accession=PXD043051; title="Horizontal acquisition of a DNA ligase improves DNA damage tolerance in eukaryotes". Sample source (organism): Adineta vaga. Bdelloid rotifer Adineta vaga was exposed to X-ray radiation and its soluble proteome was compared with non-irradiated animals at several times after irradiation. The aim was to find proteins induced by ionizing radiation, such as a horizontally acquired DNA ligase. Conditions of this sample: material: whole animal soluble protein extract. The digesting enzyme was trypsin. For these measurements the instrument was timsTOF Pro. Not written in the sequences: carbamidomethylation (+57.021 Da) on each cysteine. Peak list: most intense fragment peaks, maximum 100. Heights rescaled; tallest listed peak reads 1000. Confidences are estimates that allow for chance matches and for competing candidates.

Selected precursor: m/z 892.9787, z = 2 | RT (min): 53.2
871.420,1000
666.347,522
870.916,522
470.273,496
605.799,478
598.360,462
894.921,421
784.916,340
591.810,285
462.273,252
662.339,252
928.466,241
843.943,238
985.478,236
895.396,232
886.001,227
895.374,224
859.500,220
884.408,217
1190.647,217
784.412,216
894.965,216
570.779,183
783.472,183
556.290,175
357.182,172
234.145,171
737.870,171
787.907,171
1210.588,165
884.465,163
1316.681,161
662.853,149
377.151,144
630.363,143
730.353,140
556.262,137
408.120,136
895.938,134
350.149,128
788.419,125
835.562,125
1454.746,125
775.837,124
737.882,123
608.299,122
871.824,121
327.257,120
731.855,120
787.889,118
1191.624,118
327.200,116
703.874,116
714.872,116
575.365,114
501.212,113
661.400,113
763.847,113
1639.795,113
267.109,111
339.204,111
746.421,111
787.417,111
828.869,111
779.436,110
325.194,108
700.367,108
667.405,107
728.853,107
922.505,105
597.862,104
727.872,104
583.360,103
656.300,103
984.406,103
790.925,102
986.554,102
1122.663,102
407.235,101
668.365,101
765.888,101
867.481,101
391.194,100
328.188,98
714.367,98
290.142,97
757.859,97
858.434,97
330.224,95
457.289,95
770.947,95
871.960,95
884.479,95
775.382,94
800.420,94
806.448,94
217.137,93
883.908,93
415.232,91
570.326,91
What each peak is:
462.27,y4+
470.27,b4+
575.37,y5+
583.36,b5+
605.80,b13++
662.34,b14++
727.87,b15++
784.41,b16++
784.92,b16++ 13C
800.42,b7+
884.47,prec-NH3++
928.47,b9+
985.48,b10+
1210.59,b13+
1454.75,b15+
Leading candidate: RVVDIGCGAGPGAIMLAK (0.99)
Formula: C76H133N23O22S2; Calculated mass: 1783.9437 Da; Precursor neutral mass: 1783.943 Da; Residues the ladder does not order: R1-D4, G6-C7, G8-A9, P11-A13, A17-K18